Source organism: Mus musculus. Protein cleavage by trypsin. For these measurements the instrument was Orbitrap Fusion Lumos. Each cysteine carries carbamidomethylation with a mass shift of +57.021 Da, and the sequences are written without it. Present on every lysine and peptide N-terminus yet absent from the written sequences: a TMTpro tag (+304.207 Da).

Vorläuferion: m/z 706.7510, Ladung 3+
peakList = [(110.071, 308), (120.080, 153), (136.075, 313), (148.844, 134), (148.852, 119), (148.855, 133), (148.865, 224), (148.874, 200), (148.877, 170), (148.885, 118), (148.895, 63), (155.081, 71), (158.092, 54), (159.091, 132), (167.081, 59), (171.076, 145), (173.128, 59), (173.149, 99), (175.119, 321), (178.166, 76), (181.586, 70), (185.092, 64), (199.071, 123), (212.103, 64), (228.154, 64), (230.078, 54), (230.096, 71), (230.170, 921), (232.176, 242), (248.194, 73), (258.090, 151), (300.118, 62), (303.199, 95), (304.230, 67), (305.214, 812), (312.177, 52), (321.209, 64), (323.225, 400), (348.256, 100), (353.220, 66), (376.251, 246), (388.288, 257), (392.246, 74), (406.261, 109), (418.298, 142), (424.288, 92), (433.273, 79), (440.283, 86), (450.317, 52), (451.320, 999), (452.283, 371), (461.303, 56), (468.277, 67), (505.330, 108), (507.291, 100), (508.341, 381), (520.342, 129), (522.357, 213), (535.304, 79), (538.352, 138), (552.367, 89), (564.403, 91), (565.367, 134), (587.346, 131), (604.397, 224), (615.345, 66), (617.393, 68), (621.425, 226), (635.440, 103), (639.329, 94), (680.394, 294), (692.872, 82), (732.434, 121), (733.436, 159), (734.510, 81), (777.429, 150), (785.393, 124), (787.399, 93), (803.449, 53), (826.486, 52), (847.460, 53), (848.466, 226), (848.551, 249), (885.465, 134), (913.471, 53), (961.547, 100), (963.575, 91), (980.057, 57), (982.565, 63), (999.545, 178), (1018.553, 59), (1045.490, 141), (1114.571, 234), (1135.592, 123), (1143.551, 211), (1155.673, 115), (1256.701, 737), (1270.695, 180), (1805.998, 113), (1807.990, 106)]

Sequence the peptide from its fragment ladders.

The precursor m/z of 706.7510 at charge 3+ translates to a neutral mass of 2117.231 Da.

y series, C-terminal residue first, counted from water plus a proton (19.018):
y1 451.320: +432.302 = K(+304.21)
y2 508.341: +57.021 = G
y3 621.425: +113.084 = L/I
y4 734.510: +113.085 = L/I
y5 848.551: +114.041 = N
y6 963.575: +115.024 = a mass that would fit D
Whole peptide (MH+) minus the last y ion: 1154.66 = residues not identified by this step

In the b series, reading runs from the N-terminus and begins at a proton (1.007):
b1 376.251: +375.244 = A with the terminal +304.21
b2 507.291: +131.040 = M
b ion 1155.673: +648.382 = residues not identified by this step
b ion 1270.695: +115.022 = a mass that would fit D

Sequence with mass gaps: AM{648.382}{115.022}NLLGK. Each L may be isoleucine.

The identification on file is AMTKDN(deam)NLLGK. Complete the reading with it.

648.382: TK(tmtpro)D, 648.377 by calculation
115.022: N(deam), 115.027 by calculation
Its calculated mass is 2117.234 Da, and the precursor gives 2117.231.

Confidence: confident, 98%
Annotated peaks: 305.214: intact tag | 348.256: a1+ | 376.251: b1+ | 451.320: y1+ | 507.291: b2+ | 508.341: y2+ | 604.397: y3-NH3+ | 621.425: y3+ | 692.872: b7++ | 734.510: y4+ | 848.551: y5+ | 963.575: y6+ | 1155.673: b5+ | 1270.695: b6+